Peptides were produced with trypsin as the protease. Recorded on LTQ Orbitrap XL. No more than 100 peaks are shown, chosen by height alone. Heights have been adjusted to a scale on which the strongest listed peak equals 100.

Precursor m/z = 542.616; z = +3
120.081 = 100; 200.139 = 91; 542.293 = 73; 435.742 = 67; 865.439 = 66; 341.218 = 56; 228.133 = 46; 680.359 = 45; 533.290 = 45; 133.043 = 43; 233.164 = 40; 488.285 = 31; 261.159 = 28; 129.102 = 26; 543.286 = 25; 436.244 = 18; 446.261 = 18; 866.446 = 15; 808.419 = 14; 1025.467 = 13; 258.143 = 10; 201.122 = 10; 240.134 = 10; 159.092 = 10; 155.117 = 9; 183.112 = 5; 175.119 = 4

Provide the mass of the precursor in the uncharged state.
1624.826 Da. Working: subtract the proton mass 1.00728 from the m/z, then multiply by 3.

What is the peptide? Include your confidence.
NILFIC[Carbamidomethyl]GGAFSGLEK
Confidence: 99%

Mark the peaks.
ion	m/z
y4	446.261
y5	533.290
y6	680.359
y8	808.419
y9	865.439
y10	1025.467
b2	228.133
b3	341.218
b4	488.285
y1-H2O	129.102
y2-H2O	258.143
a2	200.139
internal LF-CO	233.164
internal LF	261.159
imm(F)	120.081
imm(C(cam))	133.043
y9 13C	866.446

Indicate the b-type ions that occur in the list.
b2, b3 and b4.